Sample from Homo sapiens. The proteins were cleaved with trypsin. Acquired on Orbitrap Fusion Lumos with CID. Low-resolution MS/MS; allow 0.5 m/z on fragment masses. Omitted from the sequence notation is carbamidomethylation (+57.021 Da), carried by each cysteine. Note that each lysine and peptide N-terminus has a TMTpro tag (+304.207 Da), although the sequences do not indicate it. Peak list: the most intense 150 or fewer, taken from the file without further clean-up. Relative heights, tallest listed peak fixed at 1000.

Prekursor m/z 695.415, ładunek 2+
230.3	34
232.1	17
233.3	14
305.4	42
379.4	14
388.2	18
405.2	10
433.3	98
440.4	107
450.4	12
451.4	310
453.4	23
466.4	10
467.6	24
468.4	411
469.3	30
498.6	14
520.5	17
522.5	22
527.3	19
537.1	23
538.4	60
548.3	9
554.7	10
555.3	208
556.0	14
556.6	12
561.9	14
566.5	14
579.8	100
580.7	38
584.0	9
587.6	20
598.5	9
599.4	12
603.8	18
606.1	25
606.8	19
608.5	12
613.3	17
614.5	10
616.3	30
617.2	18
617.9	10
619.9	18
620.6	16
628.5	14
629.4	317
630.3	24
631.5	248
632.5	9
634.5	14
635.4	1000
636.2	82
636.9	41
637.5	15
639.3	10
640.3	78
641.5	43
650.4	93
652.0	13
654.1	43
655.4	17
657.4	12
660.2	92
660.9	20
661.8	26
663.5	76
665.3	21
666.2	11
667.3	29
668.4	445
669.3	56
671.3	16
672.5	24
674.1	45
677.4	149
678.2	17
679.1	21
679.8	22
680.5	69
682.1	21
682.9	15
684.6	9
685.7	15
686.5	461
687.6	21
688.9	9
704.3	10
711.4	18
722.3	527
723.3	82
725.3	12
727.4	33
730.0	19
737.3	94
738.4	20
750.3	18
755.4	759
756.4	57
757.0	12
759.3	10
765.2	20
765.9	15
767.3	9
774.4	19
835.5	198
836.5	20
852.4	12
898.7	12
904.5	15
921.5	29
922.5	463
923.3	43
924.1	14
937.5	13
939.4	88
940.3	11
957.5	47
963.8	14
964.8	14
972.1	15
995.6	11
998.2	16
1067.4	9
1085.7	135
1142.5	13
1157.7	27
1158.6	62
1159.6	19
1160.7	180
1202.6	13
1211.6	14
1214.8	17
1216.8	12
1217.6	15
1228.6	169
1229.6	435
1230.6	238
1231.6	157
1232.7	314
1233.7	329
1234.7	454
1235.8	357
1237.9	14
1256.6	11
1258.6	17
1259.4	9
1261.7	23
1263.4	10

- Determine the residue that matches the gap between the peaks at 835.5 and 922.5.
  Between the peaks lies a gap of 87.0, matching serine (S), for which the residue mass is 87.0.

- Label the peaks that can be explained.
  y3 at 635.4; b4 at 755.4; y4 at 722.3; y6 at 922.5; p-H2O++ at 686.5; b3 at 668.4; b1 at 468.4; y1 at 451.4; b2 at 555.3; y5 at 835.5; y1-H2O at 433.3; b4-H2O at 737.3; b3-H2O at 650.4; b6 at 939.4; y3 isotope at 636.2; y4 isotope at 723.3; a3 at 640.3; y2 at 538.4; b4 isotope at 756.4; b3 isotope at 669.3; y6 isotope at 923.3; a4 at 727.4; b1 isotope at 469.3; b6-H2O at 921.5; b4-H2O isotope at 738.4; y5 isotope at 836.5; b6 isotope at 940.3

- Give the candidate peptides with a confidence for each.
  YSLSPSK (prob. 99%)

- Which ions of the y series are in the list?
  y1, y2, y3, y4, y5 and y6.

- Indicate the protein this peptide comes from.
  RANBP2-like and GRIP domain-containing protein 1 (RGPD1, P0DJD0), residues 776 to 782 (other genes whose proteins hold it: 7).